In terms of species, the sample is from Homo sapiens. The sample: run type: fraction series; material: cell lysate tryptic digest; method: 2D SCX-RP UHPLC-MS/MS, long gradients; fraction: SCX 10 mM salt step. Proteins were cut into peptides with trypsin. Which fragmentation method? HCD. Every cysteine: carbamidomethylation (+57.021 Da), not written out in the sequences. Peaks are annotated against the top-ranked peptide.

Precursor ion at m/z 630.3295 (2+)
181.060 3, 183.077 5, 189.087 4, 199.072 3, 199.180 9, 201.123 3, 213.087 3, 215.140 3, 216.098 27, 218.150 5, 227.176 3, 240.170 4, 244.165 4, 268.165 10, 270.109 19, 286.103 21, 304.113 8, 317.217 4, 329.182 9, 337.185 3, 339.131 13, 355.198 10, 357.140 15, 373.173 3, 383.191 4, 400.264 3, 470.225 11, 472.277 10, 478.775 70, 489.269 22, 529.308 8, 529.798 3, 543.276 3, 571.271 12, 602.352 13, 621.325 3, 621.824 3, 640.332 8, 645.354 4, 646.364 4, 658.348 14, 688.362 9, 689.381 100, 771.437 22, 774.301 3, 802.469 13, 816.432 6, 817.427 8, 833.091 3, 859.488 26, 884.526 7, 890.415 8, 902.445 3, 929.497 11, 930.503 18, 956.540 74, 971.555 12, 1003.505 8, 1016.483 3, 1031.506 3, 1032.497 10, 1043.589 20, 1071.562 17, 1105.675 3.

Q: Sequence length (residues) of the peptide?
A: Peptide length = 13 residues.

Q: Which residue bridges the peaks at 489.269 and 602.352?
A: The spacing of 113.083 matches leucine or isoleucine (L/I), whose residue mass is 113.084.

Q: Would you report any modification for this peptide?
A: Yes. On the peptide: deamidation on N3.

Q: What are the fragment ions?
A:
* 218.150 = y2 +AK
* 317.217 = y3 +V
* 489.269 = y5 +GD
* 602.352 = y6 +I
* 689.381 = y7 +S
* 802.469 = y8 +I
* 859.488 = y9 +G
* 956.540 = y10 +P
* 478.775 = y10(2+)
* 1071.562 = y11 +N[+0.9840]
* 189.087 = b2 +ST
* 304.113 = b3 +N[+0.9840]
* 571.271 = b6 +PGI
* 201.123 = y2-NH3
* 286.103 = b3-H2O
* 543.276 = a6
* 621.325 = precursor-H2O(2+)
* 213.087 = int(N[+0.9840]P)
* 268.165 = int(PGI)
* 270.109 = int(N[+0.9840]PG)
* 355.198 = int(PGIS)
* 373.173 = int(SIGD)
* 383.191 = int(N[+0.9840]PGI)
* 621.824 = precursor-H2O(2+) 13C

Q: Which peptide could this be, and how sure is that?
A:
1. STN[+0.9840]PGISIGDVAK (99%)

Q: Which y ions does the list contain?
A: y2, y3, y5, y6, y7, y8, y9, y10 and y11.

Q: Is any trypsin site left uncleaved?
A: No, none.

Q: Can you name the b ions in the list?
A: b2, b3 and b6.

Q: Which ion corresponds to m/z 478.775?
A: m/z: 478.775 | Ion: y10(2+) | Description: the last 10 residues (PGISIGDVAK), charge 2+